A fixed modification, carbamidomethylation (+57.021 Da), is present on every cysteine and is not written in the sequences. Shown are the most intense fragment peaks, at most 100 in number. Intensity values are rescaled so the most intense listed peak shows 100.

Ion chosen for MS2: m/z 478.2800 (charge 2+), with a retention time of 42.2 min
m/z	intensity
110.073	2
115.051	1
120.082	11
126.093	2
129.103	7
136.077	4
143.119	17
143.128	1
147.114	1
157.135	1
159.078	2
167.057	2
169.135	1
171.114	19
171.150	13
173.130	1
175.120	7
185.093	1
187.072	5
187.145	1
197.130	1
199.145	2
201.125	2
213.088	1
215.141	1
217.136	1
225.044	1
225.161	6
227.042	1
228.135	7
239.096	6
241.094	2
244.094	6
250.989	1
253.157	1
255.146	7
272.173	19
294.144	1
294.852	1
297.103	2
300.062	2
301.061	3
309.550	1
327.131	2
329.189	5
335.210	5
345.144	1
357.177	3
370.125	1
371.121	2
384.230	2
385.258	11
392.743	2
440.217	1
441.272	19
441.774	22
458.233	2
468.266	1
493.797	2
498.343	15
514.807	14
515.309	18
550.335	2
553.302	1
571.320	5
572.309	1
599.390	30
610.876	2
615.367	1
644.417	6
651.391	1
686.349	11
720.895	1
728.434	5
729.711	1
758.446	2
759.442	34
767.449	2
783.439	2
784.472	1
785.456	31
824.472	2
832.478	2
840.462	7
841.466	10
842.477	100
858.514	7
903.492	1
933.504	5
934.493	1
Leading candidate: IGGETLLPR
Conf.: strong
Other possibilities: nothing close
Calculated mass: 954.5498 Da | Share of listed intensity explained: 51% | Cleavages seen: 8 of 8 | Species: Homo sapiens | Precursor neutral mass: 954.545 Da | Order taken from the database: none
Annotation: y8 = 842.477, y7 = 785.456, y5 = 599.390, y2 = 272.173, b2 = 171.114, a2 = 143.119, y4 = 498.343, y3 = 385.258, b3 = 228.135, y2-NH3 = 255.146, y1 = 175.120, int(GGE) = 244.094, int(GE) = 187.072, y6 = 728.434, b4 = 357.177, y7-H2O = 767.449, int(GE-CO) = 159.078, y8-H2O = 824.472, y7-H2O++ = 384.230, int(GGET) = 345.144, int(TL-H2O) = 197.130, b6-H2O = 553.302, int(TL) = 215.141, b5-H2O = 440.217, int(GG) = 115.051, int(TL-CO) = 187.145

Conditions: The sample was taken from Homo sapiens. Cleaved with trypsin. How were the ions fragmented? By HCD.